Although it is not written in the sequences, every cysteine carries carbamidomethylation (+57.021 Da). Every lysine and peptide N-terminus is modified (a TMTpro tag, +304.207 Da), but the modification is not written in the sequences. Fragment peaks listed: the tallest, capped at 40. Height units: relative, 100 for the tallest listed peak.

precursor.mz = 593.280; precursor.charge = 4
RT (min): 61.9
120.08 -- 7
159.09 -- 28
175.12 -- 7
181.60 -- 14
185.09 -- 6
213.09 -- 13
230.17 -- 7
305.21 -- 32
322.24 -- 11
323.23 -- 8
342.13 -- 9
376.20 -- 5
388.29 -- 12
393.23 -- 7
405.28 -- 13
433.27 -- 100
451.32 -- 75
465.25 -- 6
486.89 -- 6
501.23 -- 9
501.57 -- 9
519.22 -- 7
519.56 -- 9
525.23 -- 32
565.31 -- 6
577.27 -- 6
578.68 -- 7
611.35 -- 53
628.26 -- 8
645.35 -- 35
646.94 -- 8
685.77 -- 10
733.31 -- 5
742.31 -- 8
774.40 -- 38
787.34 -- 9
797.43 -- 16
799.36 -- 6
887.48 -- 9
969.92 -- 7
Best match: no confident match
Precursor neutral mass: 2369.091 Da

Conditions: Sample organism: Mus musculus. enzyme=trypsin. MS instrument: Orbitrap Eclipse | fragmentation: HCD.